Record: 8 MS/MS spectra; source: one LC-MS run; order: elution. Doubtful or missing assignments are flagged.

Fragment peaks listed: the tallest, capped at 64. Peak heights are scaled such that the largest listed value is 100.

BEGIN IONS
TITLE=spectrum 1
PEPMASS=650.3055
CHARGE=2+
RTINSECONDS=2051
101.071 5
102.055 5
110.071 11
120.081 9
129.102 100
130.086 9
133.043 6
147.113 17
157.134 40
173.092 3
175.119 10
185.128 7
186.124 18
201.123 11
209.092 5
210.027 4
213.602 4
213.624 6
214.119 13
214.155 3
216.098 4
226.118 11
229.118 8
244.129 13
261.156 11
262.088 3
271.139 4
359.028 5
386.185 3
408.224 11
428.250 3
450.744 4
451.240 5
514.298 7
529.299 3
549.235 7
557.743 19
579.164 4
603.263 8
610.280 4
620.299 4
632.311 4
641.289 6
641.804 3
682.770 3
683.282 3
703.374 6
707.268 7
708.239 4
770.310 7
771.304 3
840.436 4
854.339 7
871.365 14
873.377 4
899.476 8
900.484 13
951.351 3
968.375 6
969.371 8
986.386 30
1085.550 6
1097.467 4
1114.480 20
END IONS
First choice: AIKDTC(+57.02)SDFNK via the M+1 peak, 0.99
Share of listed intensity explained: 61% | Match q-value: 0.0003
Peak assignments: 120.081 [imm. F], 129.102 [y1-H2O], 130.086 [y1-NH3], 133.043 [imm. C(cam)], 147.113 [y1], 157.134 [a2], 185.128 [b2], 244.129 [y2-NH3], 261.156 [y2], 262.088 [int(TC(+57.02))], 408.224 [y3], 428.250 [b4], 529.299 [b5], 549.235 [y9-NH3 2+], 557.743 [y9 2+], 610.280 [y5], 641.289 [precursor-NH3 2+], 770.310 [y6], 854.339 [y7-NH3], 871.365 [y7], 873.377 [b8-H2O], 968.375 [y8-H2O], 969.371 [y8-NH3], 986.386 [y8], 1097.467 [y9-NH3], 1114.480 [y9]

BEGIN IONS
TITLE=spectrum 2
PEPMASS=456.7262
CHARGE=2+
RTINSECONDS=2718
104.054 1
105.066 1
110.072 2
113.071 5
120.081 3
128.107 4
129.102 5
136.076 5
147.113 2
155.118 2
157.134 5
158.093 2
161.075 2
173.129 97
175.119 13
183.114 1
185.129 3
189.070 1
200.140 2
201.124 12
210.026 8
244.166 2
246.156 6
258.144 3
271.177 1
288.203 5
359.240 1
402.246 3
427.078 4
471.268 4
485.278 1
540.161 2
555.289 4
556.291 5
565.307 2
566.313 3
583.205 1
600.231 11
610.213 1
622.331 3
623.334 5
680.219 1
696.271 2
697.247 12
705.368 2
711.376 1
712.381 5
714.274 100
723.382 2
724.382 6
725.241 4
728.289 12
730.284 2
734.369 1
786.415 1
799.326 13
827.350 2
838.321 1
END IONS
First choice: GMTGYGAVR via the M+1 peak, 0.85
Share of listed intensity explained: 12% | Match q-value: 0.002
Peak assignments: 104.054 [imm. M], 136.076 [imm. Y], 158.093 [y1-NH3], 161.075 [a2], 175.119 [y1], 189.070 [b2], 402.246 [y4], 565.307 [y5], 566.313 [y5 iso1], 622.331 [y6], 623.334 [y6 iso1], 705.368 [y7-H2O], 723.382 [y7], 724.382 [y7 iso1]

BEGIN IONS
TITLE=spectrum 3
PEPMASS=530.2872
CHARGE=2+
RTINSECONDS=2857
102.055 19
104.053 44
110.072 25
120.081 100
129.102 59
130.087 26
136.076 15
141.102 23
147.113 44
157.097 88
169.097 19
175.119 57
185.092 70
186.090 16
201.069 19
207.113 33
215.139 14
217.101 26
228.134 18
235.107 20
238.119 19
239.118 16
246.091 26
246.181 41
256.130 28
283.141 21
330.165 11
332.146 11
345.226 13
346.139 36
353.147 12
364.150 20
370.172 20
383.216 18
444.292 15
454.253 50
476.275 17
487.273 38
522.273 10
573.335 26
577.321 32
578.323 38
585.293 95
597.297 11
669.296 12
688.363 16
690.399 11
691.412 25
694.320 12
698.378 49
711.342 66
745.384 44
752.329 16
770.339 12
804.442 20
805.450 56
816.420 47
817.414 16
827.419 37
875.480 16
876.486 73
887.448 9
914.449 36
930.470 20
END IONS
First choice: SPANITTEVK, 0.99
Share of listed intensity explained: 30% | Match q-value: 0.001
Peak assignments: 102.055 [imm. E], 129.102 [y1-H2O], 130.087 [y1-NH3], 147.113 [y1], 157.097 [a2], 185.092 [b2], 228.134 [a3], 238.119 [b3-H2O], 246.181 [y2], 256.130 [b3], 283.141 [int(PAN)], 330.165 [int(TEV)], 332.146 [int(TTE)], 353.147 [b4-NH3], 370.172 [b4], 476.275 [y4], 577.321 [y5], 690.399 [y6], 804.442 [y7], 875.480 [y8]

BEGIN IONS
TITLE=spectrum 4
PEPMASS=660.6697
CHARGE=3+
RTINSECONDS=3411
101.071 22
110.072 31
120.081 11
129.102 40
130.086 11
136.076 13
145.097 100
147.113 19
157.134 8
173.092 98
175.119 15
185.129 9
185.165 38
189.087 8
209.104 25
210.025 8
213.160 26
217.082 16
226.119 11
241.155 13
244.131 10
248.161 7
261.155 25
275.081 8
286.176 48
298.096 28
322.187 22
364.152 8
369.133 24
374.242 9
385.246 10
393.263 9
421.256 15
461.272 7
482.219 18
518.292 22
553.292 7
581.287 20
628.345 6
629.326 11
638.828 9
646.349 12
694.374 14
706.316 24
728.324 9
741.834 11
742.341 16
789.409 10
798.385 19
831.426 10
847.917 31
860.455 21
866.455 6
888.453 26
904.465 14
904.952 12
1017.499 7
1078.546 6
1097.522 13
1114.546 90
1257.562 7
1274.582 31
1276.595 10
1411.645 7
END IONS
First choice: TAIVIGHC(+71.04)PEGGQQGSLNK, 0.65
Peak assignments: 101.071 [imm. Q], 110.072 [imm. H], 129.102 [y1-H2O], 130.086 [y1-NH3], 145.097 [a2], 147.113 [y1], 157.134 [int(AI-CO)], 173.092 [b2], 185.129 [int(AI)], 185.165 [int(IV-CO)], 213.160 [int(IV)], 244.131 [y2-NH3], 261.155 [y2], 286.176 [b3], 369.133 [int(GHC(+71.04))], 374.242 [y3], 385.246 [b4], 461.272 [y4], 482.219 [int(IGHC(+71.04))], 518.292 [y5], 628.345 [y6-H2O], 629.326 [y6-NH3], 646.349 [y6], 741.834 [y14 2+], 742.341 [y14 2+ iso1], 798.385 [y15 2+], 831.426 [y8], 847.917 [y16 2+], 866.455 [b8], 888.453 [y9], 904.465 [y17 2+], 1017.499 [y10], 1097.522 [y11-NH3], 1114.546 [y11]

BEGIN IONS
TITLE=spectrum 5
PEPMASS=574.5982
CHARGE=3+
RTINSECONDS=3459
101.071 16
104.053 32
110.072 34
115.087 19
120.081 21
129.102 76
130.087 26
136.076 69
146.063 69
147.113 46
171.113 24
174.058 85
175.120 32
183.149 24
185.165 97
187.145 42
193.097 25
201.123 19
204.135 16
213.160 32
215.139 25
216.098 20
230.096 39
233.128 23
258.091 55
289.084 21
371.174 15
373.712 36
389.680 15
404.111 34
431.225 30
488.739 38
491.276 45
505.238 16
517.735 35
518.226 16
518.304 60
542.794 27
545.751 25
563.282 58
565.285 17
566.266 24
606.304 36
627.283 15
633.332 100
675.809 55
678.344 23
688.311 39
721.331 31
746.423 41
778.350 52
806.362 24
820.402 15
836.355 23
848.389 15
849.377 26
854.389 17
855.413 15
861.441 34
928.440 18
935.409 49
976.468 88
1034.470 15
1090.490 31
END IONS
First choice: IPC(+57.02)PYGPSAGDDGMRK via the M+1 peak, 0.99
Share of listed intensity explained: 30% | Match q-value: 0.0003
Peak assignments: 104.053 [imm. M], 129.102 [y1-H2O], 130.087 [y1-NH3], 136.076 [imm. Y], 147.113 [y1], 183.149 [a2], 216.098 [int(SAG)], 371.174 [b3], 389.680 [y7 2+], 491.276 [y4], 545.751 [y11 2+], 606.304 [y5], 627.283 [y12 2+], 675.809 [y13 2+], 688.311 [b6], 721.331 [y6], 778.350 [y7], 854.389 [b8-H2O], 1090.490 [y11]

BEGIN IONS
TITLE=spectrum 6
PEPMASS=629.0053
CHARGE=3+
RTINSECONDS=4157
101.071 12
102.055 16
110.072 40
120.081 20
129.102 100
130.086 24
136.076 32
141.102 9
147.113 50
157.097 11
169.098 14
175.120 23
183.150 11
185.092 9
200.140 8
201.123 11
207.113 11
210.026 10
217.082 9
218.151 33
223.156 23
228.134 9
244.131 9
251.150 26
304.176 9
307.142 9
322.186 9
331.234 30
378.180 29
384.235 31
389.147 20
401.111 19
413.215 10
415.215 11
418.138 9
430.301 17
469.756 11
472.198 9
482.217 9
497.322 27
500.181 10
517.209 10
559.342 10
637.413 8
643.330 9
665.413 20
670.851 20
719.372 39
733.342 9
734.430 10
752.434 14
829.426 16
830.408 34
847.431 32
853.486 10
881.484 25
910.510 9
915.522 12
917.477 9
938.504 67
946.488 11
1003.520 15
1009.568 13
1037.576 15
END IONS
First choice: LNRIPASEGVQC(+57.02)EVLAK via the M+1 peak, 0.99
Share of listed intensity explained: 67% | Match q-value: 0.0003
Peak assignments: 101.071 [imm. Q], 102.055 [imm. E], 129.102 [y1-H2O], 130.086 [y1-NH3], 141.102 [int(PA-CO)], 147.113 [y1], 157.097 [int(GV)], 169.098 [int(PA)], 200.140 [a2], 201.123 [y2-NH3], 217.082 [int(SE)], 218.151 [y2], 228.134 [b2], 331.234 [y3], 384.235 [b3], 389.147 [int(C(+57.02)EV)], 415.215 [y7-H2O 2+], 418.138 [int(QC(+57.02)E)], 430.301 [y4], 469.756 [b9 2+], 497.322 [b4], 517.209 [int(VQC(+57.02)E)], 559.342 [y5], 637.413 [a6], 665.413 [b6], 719.372 [y6], 734.430 [b7-H2O], 752.434 [b7], 829.426 [y7-H2O], 830.408 [y7-NH3], 847.431 [y7], 853.486 [a8], 881.484 [b8], 910.510 [a9], 938.504 [b9], 946.488 [y8], 1003.520 [y9], 1037.576 [b10]

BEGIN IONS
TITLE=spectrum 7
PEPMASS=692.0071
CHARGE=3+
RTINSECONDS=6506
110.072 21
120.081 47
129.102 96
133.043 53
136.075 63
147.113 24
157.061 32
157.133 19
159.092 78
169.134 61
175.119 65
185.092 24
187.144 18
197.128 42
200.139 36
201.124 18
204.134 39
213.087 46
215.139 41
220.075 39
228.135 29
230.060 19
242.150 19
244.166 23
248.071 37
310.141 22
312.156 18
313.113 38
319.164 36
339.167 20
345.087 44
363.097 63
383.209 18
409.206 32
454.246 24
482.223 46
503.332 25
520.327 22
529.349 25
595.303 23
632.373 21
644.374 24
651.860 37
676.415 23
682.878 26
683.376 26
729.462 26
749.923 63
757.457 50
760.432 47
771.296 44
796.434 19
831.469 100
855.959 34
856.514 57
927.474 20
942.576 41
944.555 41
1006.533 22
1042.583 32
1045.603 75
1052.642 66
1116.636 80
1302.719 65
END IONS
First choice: C(+57.02)SDPDPVWATLAQESIKR via the M+1 peak, 0.99
Share of listed intensity explained: 58% | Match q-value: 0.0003
Peak assignments: 133.043 [a1], 159.092 [imm. W], 169.134 [int(PV-CO)], 175.119 [y1], 185.092 [int(DP-CO)], 187.144 [int(TL-CO)], 197.128 [int(PV)], 200.139 [y3-NH3 2+], 201.124 [int(SI)], 213.087 [int(DP)], 215.139 [int(TL)], 220.075 [a2], 230.060 [b2-H2O], 248.071 [b2], 310.141 [int(PDP)], 312.156 [int(DPV)], 345.087 [b3-H2O], 363.097 [b3], 383.209 [int(PVW)], 409.206 [int(PDPV)], 454.246 [int(PVWA)], 503.332 [y4], 632.373 [y5], 651.860 [y11 2+], 749.923 [y13 2+], 760.432 [y6], 771.296 [b7], 831.469 [y7], 855.959 [y15 2+], 944.555 [y8], 1045.603 [y9], 1116.636 [y10], 1302.719 [y11]

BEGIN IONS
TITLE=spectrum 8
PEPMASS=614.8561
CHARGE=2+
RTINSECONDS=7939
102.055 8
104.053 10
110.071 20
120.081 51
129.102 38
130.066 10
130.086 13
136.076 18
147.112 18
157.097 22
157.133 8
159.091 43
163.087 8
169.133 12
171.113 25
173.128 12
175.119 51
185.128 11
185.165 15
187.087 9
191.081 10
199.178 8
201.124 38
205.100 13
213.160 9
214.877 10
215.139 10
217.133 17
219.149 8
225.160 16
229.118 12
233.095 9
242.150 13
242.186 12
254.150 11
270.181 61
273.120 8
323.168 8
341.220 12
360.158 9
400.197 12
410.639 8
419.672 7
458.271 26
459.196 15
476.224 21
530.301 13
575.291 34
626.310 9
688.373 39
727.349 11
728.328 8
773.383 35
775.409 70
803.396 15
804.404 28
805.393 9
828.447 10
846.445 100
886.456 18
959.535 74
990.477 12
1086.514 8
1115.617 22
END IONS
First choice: LGVLASLVWDR, 0.99
Share of listed intensity explained: 57% | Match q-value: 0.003
Peak assignments: 129.102 [int(GV-CO)], 157.097 [int(GV)], 157.133 [int(LA-CO)], 159.091 [imm. W], 171.113 [b2], 173.128 [int(SL-CO)], 175.119 [y1], 185.128 [int(LA)], 185.165 [int(VL-CO)], 201.124 [int(SL)], 213.160 [int(VL)], 242.186 [a3], 270.181 [b3], 273.120 [y2-NH3], 341.220 [int(GVLA)], 459.196 [y3-NH3], 476.224 [y3], 575.291 [y4], 688.373 [y5], 775.409 [y6], 846.445 [y7], 959.535 [y8], 1115.617 [y10]

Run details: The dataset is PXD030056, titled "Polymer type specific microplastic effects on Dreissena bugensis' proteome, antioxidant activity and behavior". Derived from Dreissena rostriformis bugensis. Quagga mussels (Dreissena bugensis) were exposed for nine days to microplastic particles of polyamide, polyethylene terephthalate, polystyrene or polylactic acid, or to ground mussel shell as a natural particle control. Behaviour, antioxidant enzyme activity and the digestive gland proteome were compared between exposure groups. Sample conditions: material: digestive gland. Protein cleavage by trypsin. Spectra were acquired on Q Exactive HF-X.